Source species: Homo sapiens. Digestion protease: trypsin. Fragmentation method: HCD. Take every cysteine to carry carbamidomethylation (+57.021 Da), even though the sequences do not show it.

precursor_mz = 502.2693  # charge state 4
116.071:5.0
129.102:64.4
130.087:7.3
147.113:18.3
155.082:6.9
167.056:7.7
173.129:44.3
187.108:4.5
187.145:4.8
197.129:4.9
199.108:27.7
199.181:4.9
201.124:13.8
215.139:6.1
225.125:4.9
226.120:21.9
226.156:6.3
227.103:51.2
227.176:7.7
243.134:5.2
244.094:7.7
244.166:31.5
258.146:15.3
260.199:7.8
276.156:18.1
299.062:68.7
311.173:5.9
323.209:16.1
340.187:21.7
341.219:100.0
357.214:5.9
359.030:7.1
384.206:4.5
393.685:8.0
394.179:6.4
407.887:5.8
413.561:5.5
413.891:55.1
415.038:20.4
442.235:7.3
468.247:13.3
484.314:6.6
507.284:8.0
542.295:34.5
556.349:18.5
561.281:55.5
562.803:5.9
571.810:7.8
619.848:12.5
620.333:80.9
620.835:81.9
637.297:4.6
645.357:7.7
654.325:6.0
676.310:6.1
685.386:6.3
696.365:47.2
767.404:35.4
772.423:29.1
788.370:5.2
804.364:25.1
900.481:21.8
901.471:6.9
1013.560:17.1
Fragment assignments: 341.219 = y3+ | 620.835 = y11++ M+1 | 620.333 = y11++ | 129.102 = y1-H2O+ | 413.891 = y11+++ | 227.103 = internal-PQ(deam) | 696.365 = b7+ | 767.404 = b8+ | 542.295 = b5+ | 244.166 = y2+ | 772.423 = y7+ | 199.108 = internal-PQ(deam)-CO | 226.120 = internal-PGA | 900.481 = y8+ | 340.187 = internal-PQ(deam)L | 556.349 = y5+ | 147.113 = y1+ | 1013.560 = y9+ | 323.209 = y3-H2O+ | 258.146 = y7+++ | 468.247 = internal-PQ(deam)LQ | 507.284 = y9++ | 571.810 = y10++ | 244.094 = internal-QD | 442.235 = y8-NH3++ | 130.087 = y1-NH3+ | 155.082 = internal-PG | 226.156 = y2-H2O+ | 685.386 = y6+ | 215.139 = internal-Q(deam)L-CO | 311.173 = b6-H2O++ | 562.803 = y10-H2O++ | 243.134 = internal-Q(deam)L | 384.206 = b8++
First choice: LKGQDPGAPQ(deam)LQSESKPPK 0.98
Monoisotopic mass: 2005.0480 Da; Precursor mass error: +0.0 ppm; Matched intensity: 69%; From protein: G patch domain-containing protein 4 (GPATCH4, Q5T3I0); Taxon: Homo sapiens